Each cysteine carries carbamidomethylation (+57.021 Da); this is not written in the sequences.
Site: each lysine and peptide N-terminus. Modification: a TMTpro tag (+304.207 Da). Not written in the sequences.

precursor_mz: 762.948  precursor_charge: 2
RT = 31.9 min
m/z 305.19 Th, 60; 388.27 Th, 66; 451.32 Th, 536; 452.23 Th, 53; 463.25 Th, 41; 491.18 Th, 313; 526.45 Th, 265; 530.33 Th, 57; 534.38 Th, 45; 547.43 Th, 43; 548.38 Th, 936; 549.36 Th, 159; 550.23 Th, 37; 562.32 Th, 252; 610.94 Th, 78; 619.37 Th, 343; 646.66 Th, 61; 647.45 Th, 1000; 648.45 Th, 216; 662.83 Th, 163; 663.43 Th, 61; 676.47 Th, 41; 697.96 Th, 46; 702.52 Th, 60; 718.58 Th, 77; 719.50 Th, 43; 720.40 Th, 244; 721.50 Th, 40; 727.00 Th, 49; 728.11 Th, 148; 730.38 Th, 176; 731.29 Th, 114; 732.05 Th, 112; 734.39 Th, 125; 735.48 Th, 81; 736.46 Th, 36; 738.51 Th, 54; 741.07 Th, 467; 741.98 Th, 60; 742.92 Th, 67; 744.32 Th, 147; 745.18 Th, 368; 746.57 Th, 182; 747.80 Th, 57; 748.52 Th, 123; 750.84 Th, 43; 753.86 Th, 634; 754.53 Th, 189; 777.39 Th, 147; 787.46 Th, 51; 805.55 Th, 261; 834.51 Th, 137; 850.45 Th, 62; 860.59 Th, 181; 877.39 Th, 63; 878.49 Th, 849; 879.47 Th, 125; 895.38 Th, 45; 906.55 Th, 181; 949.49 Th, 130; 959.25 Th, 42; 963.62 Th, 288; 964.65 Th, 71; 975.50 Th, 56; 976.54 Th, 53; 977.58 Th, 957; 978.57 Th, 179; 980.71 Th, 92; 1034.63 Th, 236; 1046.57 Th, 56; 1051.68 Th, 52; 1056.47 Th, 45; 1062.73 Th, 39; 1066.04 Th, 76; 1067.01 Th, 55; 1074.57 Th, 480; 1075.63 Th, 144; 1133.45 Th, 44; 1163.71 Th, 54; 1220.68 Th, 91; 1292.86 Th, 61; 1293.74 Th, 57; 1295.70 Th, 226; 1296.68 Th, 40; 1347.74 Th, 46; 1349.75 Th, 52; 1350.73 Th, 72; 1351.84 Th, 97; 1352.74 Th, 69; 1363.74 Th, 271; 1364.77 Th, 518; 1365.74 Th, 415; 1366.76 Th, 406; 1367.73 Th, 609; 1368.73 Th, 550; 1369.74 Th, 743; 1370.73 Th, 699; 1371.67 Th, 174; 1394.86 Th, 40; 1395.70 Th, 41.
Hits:
1. GEAGTGTPVK, very strong, 99%
Theoretical neutral mass: 1523.8805 Da
Share of listed intensity explained: 36%
Cleavages seen: 9 of 9
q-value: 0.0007
From protein: 5-oxoprolinase (OPLAH, O14841)
Residues: 145-154
Taxon: Homo sapiens
Precursor neutral mass: 1523.881 Da
Residues the ladder does not order: none
Annotated peaks: 451.32 y_1, 647.45 y_3, 748.52 y_4, 805.55 y_5, 906.55 y_6, 963.62 y_7, 1034.63 y_8, 1163.71 y_9, 491.18 b_2, 562.32 b_3, 619.37 b_4, 720.40 b_5, 777.39 b_6, 878.49 b_7, 975.50 b_8, 1074.57 b_9, 787.46 y_5-18, 702.52 b_5-18, 463.25 a_2, 534.38 a_3, 850.45 a_7, 1046.57 a_9, 753.86 prec-18(2+), 452.23 y_1 isotope, 648.45 y_3 isotope, 721.50 b_5 isotope, 879.47 b_7 isotope, 964.65 y_7 isotope, 1075.63 b_9 isotope

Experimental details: Biological source: Homo sapiens. The sample: material: retina (macular punch inferior to fovea); mixed in multiplex: post-mortem interval 12 h and 18 h, 7 donors; fraction: high pH fraction 22% acetonitrile. Proteolysis was carried out with trypsin. Acquisition details: instrument Orbitrap Eclipse, fragmentation CID. Fragment tolerance: 0.5 m/z.